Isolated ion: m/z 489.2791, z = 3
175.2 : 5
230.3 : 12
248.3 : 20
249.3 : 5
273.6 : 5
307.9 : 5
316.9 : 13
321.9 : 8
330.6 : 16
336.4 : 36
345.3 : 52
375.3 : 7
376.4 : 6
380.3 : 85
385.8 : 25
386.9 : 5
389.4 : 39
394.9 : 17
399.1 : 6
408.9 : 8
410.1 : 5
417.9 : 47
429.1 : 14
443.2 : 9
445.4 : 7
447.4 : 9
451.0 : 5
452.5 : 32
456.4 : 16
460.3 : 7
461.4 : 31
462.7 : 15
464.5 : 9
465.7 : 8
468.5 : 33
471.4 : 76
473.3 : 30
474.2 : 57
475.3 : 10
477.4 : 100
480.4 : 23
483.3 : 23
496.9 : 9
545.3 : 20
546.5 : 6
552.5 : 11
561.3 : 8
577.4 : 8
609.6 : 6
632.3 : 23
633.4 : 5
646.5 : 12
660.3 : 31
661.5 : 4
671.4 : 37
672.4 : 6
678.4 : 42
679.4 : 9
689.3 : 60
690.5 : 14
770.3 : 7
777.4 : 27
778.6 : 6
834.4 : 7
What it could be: {"[+229.1629]-VFTTVGSAEK[+42.0106]R": "firm, 99%"}
Modifications: a TMT 6/10/11-plex tag on the N-terminus and acetylation on K10
Theoretical neutral mass: 1464.8139 Da
Precursor error: +1.0 ppm
Protein: Fatty acid synthase (FASN, P49327)
Position in protein: 1695-1705
Precursor neutral mass: 1464.815 Da
Annotated peaks: [(380.3, "b_5-H2O²⁺ or y_10³⁺"), (689.3, "y_6"), (474.2, "y_3"), (345.3, "y_6²⁺"), (417.9, "b_6²⁺"), (678.4, "b_4"), (389.4, "b_5²⁺"), (452.5, "b_7-H2O²⁺"), (461.4, "b_7²⁺"), (777.4, "b_5"), (385.8, "y_7-H2O²⁺"), (632.3, "y_5"), (483.3, "precursor-H2O³⁺"), (545.3, "y_4"), (394.9, "y_7²⁺"), (690.5, "y_6 iso1"), (316.9, "y_5²⁺"), (646.5, "b_10²⁺"), (552.5, "b_9-H2O²⁺"), (475.3, "y_3 iso1"), (679.4, "b_4 iso1"), (496.9, "b_8²⁺"), (577.4, "b_3"), (408.9, "b_6-H2O²⁺"), (561.3, "b_9²⁺"), (445.4, "y_8²⁺"), (834.4, "b_6"), (770.3, "y_7-H2O"), (778.6, "b_5 iso1"), (633.4, "y_5 iso1"), (175.2, "y_1")]

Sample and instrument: The biological material was derived from Homo sapiens. The sample: material: cells; health: high grade serous ovarian cancer; extract: acetyl-lysine peptide enrichment (acetylome); multiplexed conditions: cell line pairs (platinum-sensitive and resistant), carboplatin 8 h, 24 h or vehicle, plus bridge channel. Protease for the digest: trypsin. Spectra were recorded on Orbitrap Fusion using CID fragmentation. Fragment masses are of low resolution, good to about 0.5 m/z.